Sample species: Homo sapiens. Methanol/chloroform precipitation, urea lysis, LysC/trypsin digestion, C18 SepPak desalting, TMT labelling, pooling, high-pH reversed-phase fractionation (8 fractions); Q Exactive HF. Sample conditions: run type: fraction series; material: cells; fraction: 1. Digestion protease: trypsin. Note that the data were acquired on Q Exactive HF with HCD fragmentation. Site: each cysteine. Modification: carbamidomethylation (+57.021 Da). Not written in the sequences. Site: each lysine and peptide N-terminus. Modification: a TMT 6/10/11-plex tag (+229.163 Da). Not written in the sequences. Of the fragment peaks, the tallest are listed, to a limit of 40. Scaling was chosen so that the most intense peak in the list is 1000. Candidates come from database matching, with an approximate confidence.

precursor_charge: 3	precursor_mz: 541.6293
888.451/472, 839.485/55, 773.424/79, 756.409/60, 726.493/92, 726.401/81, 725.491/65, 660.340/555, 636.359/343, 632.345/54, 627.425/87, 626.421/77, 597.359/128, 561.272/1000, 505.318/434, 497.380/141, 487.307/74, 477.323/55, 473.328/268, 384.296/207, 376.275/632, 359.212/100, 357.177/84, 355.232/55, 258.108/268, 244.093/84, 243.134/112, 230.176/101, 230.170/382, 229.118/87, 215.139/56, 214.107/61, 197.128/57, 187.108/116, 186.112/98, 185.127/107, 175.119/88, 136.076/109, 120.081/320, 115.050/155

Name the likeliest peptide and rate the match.
ESDVIDVMEK
Estimated confidence: confident

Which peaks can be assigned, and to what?
| m/z | ion |
|---|---|
| 229.118 | ID internal |
| 230.170 | tag ion |
| 359.212 | b1 |
| 376.275 | y1 |
| 487.307 | y2-H2O |
| 505.318 | y2 |
| 561.272 | b3 |
| 632.345 | a4 |
| 636.359 | y3 |
| 660.340 | b4 |
| 773.424 | b5 |
| 888.451 | b6 |

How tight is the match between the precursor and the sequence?
The expected m/z is 541.6286, making the error +1.4 ppm.

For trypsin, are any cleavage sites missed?
There are none.